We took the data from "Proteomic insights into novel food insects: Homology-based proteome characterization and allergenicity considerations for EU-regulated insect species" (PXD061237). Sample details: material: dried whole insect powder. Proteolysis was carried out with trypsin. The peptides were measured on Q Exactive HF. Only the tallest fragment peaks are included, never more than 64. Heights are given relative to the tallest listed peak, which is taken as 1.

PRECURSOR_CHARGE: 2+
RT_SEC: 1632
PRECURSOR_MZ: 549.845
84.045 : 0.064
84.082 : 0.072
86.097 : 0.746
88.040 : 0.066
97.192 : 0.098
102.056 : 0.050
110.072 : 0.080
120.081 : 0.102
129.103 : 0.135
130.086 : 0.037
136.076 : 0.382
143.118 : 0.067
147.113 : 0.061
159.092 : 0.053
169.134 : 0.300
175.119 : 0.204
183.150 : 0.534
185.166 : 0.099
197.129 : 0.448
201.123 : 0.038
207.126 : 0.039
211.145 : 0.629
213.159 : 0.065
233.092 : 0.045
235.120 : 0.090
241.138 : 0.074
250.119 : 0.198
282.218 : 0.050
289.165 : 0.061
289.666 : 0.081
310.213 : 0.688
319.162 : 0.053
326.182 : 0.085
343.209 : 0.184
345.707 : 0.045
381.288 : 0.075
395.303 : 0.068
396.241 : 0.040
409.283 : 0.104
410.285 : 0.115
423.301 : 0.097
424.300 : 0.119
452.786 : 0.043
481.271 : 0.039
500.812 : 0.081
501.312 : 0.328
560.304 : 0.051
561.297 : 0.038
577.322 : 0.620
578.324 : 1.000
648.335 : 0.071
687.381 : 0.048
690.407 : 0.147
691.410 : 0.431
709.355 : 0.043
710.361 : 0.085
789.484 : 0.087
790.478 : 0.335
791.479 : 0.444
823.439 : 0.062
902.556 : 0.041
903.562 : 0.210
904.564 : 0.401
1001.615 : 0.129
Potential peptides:
  VPLVLPHPAR: 98%
Modified residues: none
Calculated mass: 1097.6709 Da
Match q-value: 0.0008
From protein: Vitellogenin A (VgA, A0A1L5LBJ0)
Order taken from the database: V1-P2, P6-H7, P8-A9
Fragment annotation: immonium L/I at 86.097, immonium H at 110.072, a2 at 169.134, y1 at 175.119, b2 at 197.129, a3 at 282.218, y5(2+) at 289.165, b3 at 310.213, y3-NH3 at 326.182, y3 at 343.209, y6(2+) at 345.707, a4 at 381.288, b4 at 409.283, int PLVL at 423.301, y5 at 577.322, y6 at 690.407, y8 at 902.556